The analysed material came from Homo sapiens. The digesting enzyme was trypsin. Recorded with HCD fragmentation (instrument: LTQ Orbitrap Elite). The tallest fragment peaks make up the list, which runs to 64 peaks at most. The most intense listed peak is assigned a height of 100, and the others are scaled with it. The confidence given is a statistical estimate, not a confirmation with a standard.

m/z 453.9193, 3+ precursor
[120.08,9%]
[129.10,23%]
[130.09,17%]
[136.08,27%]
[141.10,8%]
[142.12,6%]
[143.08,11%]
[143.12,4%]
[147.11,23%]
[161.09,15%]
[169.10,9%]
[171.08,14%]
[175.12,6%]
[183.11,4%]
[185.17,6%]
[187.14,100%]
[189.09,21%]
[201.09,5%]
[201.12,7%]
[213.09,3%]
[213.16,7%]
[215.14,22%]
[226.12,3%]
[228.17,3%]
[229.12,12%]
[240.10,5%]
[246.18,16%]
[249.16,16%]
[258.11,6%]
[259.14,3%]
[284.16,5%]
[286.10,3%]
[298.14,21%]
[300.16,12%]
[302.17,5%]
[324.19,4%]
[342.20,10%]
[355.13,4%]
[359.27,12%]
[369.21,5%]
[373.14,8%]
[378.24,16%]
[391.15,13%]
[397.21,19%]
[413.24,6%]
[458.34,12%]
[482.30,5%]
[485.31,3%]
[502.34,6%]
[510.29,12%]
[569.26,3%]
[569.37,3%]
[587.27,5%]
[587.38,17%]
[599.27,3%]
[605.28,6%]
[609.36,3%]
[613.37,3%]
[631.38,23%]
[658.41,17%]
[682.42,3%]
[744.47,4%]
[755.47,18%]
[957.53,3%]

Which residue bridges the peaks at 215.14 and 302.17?
Delta = 87.03; match: serine (S) (residue mass 87.03).

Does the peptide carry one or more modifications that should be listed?
The answer is no.

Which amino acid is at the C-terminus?
The residue is lysine (K).

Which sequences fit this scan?
TISTSDPAEVLVK, 99%

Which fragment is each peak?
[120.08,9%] ?
[129.10,23%] y1-H2O
[130.09,17%] y1-NH3
[136.08,27%] ?
[141.10,8%] internal PA-CO
[142.12,6%] ?
[143.08,11%] ?
[143.12,4%] ?
[147.11,23%] y1
[161.09,15%] internal ST-CO
[169.10,9%] internal PA
[171.08,14%] internal ST-H2O
[175.12,6%] ?
[183.11,4%] internal IS-H2O
[185.17,6%] internal VL-CO
[187.14,100%] a2
[189.09,21%] internal ST
[201.09,5%] internal AE
[201.12,7%] internal IS
[213.09,3%] internal DP
[213.16,7%] internal VL
[215.14,22%] b2
[226.12,3%] ?
[228.17,3%] y2-H2O
[229.12,12%] internal EV
[240.10,5%] ?
[246.18,16%] y2
[249.16,16%] ?
[258.11,6%] ?
[259.14,3%] ?
[284.16,5%] b3-H2O
[286.10,3%] ?
[298.14,21%] internal PAE
[300.16,12%] internal AEV
[302.17,5%] b3
[324.19,4%] internal EVL-H2O
[342.20,10%] internal EVL
[355.13,4%] ?
[359.27,12%] y3
[369.21,5%] ?
[373.14,8%] ?
[378.24,16%] y7²⁺
[391.15,13%] internal STSD
[397.21,19%] internal PAEV
[413.24,6%] internal AEVL
[458.34,12%] y4
[482.30,5%] ?
[485.31,3%] ?
[502.34,6%] ?
[510.29,12%] internal PAEVL
[569.26,3%] ?
[569.37,3%] y5-H2O
[587.27,5%] b6-H2O
[587.38,17%] y5
[599.27,3%] ?
[605.28,6%] b6
[609.36,3%] internal PAEVLV
[613.37,3%] ?
[631.38,23%] ?
[658.41,17%] y6
[682.42,3%] ?
[744.47,4%] ?
[755.47,18%] y7
[957.53,3%] y9

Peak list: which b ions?
b2, b3 and b6.

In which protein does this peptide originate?
Protein LYRIC (MTDH, Q86UE4), residues 492 to 504.

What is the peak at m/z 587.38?
m/z 587.38 is labelled y5, which refers to the last 5 residues (EVLVK), charge 1+.

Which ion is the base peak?
The peak at m/z 187.14 is assigned to a2, which represents the first 2 residues (TI), charge 1+, minus CO.